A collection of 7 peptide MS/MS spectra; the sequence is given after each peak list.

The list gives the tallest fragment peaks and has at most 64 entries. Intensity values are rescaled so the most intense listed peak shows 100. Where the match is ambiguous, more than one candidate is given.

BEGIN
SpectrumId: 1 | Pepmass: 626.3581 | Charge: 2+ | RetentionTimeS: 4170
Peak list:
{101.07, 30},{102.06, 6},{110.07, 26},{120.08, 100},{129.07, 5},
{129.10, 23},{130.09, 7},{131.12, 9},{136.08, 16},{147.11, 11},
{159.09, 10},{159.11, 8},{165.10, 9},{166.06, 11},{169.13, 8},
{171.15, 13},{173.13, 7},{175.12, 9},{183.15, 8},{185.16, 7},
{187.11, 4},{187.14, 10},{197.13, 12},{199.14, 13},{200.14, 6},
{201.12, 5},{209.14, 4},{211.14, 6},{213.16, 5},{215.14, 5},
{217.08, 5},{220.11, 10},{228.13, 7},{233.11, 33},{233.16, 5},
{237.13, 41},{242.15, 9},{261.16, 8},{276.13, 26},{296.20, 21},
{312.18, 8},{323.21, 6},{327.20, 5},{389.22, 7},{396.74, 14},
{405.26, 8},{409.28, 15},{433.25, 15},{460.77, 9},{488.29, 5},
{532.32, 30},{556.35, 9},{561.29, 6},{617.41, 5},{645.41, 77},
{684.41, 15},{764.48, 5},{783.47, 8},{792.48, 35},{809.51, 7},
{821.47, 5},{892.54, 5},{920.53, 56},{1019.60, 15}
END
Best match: IQYLNVLFNK
Estimated probability: 0.90
Measured neutral mass: 1250.702 Da
Peak assignments: [(101.07, "immonium Q"), (120.08, "immonium F"), (129.10, "y1-18"), (130.09, "y1-17"), (136.08, "immonium Y"), (147.11, "y1"), (242.15, "b2"), (261.16, "y2")]

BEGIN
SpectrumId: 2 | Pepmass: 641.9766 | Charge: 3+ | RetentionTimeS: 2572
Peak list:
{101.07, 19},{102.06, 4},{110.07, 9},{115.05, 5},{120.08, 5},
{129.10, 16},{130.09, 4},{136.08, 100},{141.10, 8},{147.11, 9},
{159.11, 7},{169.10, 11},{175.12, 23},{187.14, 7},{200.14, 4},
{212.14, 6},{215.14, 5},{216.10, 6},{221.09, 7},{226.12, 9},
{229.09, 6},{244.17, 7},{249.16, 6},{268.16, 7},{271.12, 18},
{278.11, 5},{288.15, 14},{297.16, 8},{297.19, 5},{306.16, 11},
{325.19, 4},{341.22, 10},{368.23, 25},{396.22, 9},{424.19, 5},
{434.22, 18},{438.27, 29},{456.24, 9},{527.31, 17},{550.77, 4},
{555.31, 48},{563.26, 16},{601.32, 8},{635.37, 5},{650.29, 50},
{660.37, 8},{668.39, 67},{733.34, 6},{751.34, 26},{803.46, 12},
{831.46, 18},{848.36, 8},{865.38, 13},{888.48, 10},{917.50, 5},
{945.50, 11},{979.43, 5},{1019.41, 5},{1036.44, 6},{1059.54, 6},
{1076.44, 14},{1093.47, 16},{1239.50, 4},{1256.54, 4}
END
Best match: MRPAVLYGGNNTSEQMR
Estimated probability: 0.99
Measured neutral mass: 1922.908 Da
Peak assignments: [(101.07, "immonium Q"), (102.06, "immonium E"), (115.05, "int GG"), (136.08, "immonium Y"), (141.10, "int PA-28"), (169.10, "int PA"), (175.12, "y1"), (216.10, "int NT"), (221.09, "int YG"), (229.09, "int NN"), (268.16, "int PAV"), (271.12, "b2-17"), (278.11, "int YGG"), (288.15, "b2"), (306.16, "y2"), (424.19, "y7-18^2"), (434.22, "y3"), (456.24, "b4"), (527.31, "a5"), (555.31, "b5"), (563.26, "y4"), (650.29, "y5"), (668.39, "b6"), (751.34, "y6"), (803.46, "a7"), (831.46, "b7"), (848.36, "y7-17"), (865.38, "y7"), (888.48, "b8"), (917.50, "a9"), (945.50, "b9"), (979.43, "y8"), (1019.41, "y9-17"), (1036.44, "y9"), (1059.54, "b10"), (1076.44, "y10-17"), (1093.47, "y10"), (1239.50, "y11-17"), (1256.54, "y11")]

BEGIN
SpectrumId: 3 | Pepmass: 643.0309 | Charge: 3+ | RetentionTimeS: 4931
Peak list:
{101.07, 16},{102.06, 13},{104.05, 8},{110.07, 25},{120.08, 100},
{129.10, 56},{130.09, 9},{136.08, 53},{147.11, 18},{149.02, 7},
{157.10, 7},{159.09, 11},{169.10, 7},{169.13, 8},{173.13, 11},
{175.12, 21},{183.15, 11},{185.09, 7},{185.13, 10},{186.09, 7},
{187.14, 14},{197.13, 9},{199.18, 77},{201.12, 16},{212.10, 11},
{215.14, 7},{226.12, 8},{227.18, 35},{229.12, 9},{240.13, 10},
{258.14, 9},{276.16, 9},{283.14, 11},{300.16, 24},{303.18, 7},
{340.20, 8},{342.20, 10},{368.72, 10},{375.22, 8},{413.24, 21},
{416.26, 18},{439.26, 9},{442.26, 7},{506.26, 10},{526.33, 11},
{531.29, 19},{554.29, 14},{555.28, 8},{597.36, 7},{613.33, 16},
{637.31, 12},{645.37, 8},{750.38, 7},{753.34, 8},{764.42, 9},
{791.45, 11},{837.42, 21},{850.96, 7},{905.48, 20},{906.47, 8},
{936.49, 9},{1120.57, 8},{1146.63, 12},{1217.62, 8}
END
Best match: LLDALIAPSQNFIDLQR
Estimated probability: 0.90
Measured neutral mass: 1926.071 Da
Peak assignments: [(101.07, "immonium Q"), (120.08, "immonium F"), (175.12, "y1"), (199.18, "a2"), (227.18, "b2"), (300.16, "int LDA"), (303.18, "y2"), (342.20, "b3"), (413.24, "b4"), (416.26, "y3"), (526.33, "b5"), (531.29, "y4"), (791.45, "y6"), (850.96, "y15^2"), (905.48, "y7"), (1120.57, "y9"), (1217.62, "y10")]
Likely interfering peptide: ILPNKVDPLVSLMMVEK (3+), giving y1 147.11, y2 276.16, y3 375.22, y4 506.26, y5 637.31, y7 837.42, y8 936.49, y10 1146.63

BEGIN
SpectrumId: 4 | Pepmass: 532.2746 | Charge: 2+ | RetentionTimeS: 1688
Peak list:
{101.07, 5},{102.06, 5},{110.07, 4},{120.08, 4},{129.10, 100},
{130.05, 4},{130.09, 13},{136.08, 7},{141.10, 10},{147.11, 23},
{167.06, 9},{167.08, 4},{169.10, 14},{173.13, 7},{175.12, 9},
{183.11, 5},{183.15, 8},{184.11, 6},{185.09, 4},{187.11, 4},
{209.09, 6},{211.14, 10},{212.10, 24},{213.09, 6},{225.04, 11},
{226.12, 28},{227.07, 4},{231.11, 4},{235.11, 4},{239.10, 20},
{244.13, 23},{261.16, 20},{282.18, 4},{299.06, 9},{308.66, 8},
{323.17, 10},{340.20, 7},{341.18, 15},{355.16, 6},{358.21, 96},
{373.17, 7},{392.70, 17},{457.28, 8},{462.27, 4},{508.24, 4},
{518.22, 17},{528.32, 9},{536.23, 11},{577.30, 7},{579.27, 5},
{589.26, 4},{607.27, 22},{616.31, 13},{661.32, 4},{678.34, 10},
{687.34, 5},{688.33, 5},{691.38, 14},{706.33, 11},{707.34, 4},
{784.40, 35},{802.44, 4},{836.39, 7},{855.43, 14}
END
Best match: (ac)-SDKYAVPNK
Estimated probability: 0.99
Measured neutral mass: 1062.535 Da
Peak assignments: [(102.06, "a1"), (129.10, "y1-18"), (130.05, "b1"), (130.09, "y1-17"), (136.08, "immonium Y"), (147.11, "y1"), (184.11, "int PN-28"), (212.10, "int PN"), (227.07, "b2-18"), (235.11, "int YA"), (244.13, "y2-17"), (261.16, "y2"), (340.20, "y3-18"), (341.18, "y3-17"), (355.16, "b3-18"), (358.21, "y3"), (373.17, "b3"), (457.28, "y4"), (462.27, "int KYAV"), (508.24, "a4"), (518.22, "b4-18"), (528.32, "y5"), (536.23, "b4"), (579.27, "a5"), (589.26, "b5-18"), (607.27, "b5"), (688.33, "b6-18"), (691.38, "y6"), (802.44, "y7-17")]

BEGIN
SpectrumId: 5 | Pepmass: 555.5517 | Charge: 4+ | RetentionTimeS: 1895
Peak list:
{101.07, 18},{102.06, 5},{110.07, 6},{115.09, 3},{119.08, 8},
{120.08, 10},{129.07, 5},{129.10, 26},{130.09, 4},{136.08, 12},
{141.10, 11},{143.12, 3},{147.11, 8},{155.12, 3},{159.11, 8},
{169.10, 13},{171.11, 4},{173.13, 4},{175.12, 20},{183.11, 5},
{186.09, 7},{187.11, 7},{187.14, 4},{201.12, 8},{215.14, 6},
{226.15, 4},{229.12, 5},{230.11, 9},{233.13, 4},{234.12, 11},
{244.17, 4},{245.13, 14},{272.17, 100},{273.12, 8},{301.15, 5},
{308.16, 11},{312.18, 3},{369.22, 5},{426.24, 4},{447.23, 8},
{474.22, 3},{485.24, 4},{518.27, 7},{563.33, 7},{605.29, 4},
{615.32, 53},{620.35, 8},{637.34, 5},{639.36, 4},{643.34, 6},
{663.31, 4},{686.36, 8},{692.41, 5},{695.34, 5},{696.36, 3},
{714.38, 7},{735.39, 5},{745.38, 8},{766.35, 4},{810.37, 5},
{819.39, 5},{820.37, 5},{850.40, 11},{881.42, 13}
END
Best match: KTPSSAAAPKPAIGQQAPASGQR
Estimated probability: 0.90
Measured neutral mass: 2218.178 Da
Peak assignments: [(101.07, "immonium Q"), (175.12, "y1"), (230.11, "int SAA"), (301.15, "int SAAA"), (308.16, "y6^2"), (447.23, "y4"), (485.24, "int PSSAAA"), (518.27, "y5"), (615.32, "y6"), (639.36, "b14^2"), (643.34, "b7"), (686.36, "y7"), (696.36, "b8-18"), (714.38, "b8")]

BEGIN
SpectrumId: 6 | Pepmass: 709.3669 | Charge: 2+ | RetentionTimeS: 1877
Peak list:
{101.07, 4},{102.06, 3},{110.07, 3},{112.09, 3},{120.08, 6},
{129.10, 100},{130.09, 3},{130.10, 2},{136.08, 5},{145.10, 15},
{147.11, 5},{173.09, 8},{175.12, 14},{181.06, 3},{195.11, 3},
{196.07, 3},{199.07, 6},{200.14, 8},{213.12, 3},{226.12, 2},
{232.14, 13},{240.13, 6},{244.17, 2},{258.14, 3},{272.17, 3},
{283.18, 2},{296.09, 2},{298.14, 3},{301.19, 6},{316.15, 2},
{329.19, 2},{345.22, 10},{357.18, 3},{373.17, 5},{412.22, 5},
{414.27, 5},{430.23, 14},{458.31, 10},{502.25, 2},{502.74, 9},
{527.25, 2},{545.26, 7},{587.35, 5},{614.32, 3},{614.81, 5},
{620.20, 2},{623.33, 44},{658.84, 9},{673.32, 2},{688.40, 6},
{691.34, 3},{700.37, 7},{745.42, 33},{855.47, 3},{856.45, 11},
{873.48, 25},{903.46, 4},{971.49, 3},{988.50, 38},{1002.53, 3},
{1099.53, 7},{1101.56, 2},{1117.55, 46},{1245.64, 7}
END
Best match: TAKEDQGTEILGR
Estimated probability: 0.99
Measured neutral mass: 1416.719 Da
Peak assignments: [(101.07, "immonium Q"), (102.06, "immonium E"), (112.09, "immonium R-17"), (145.10, "a2"), (173.09, "b2"), (175.12, "y1"), (200.14, "int AK"), (232.14, "y2"), (240.13, "int KE-18"), (258.14, "int KE"), (283.18, "b3-18"), (301.19, "b3"), (345.22, "y3"), (373.17, "int KED"), (412.22, "b4-18"), (430.23, "b4"), (458.31, "y4"), (527.25, "b5-18"), (545.26, "b5"), (587.35, "y5"), (614.32, "y11-18^2"), (614.81, "y11-17^2"), (623.33, "y11^2"), (658.84, "y12^2"), (673.32, "b6"), (688.40, "y6"), (700.37, "precursor-18^2"), (745.42, "y7"), (855.47, "y8-18"), (856.45, "y8-17"), (873.48, "y8"), (971.49, "y9-17"), (988.50, "y9"), (1099.53, "y10-18"), (1117.55, "y10"), (1245.64, "y11")]

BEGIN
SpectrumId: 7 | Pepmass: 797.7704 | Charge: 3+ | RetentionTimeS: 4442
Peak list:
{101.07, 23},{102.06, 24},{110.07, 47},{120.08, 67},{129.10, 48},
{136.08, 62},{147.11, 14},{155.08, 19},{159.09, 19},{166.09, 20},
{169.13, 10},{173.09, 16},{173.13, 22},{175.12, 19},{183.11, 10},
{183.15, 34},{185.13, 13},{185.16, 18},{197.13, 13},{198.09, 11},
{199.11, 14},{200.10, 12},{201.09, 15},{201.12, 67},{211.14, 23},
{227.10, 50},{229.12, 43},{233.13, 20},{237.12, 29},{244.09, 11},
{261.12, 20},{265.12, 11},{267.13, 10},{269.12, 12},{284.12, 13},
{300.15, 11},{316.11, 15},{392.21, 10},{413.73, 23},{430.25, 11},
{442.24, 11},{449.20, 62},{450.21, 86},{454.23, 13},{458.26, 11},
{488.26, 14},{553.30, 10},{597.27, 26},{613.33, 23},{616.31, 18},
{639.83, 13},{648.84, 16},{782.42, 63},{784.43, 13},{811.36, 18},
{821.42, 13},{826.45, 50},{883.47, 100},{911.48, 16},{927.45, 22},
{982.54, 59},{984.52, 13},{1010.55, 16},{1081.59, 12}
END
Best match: KLSEPLDQVAQSLVGPLQQQGR
Estimated probability: 0.99
Measured neutral mass: 2390.289 Da
Peak assignments: [(101.07, "immonium Q"), (102.06, "immonium E"), (175.12, "y1"), (392.21, "b7^2"), (413.73, "y7^2"), (442.24, "y8^2"), (454.23, "int PLDQ"), (458.26, "b4"), (488.26, "y4"), (553.30, "int PLDQV"), (616.31, "y5"), (639.83, "b12-18^2"), (648.84, "b12^2"), (826.45, "y7"), (883.47, "y8"), (911.48, "b8"), (982.54, "y9"), (1010.55, "b9"), (1081.59, "b10")]

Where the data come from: Organism(s): Drosophila melanogaster. Enzyme: trypsin. The mass spectrometer used was Q Exactive, with HCD as the fragmentation method.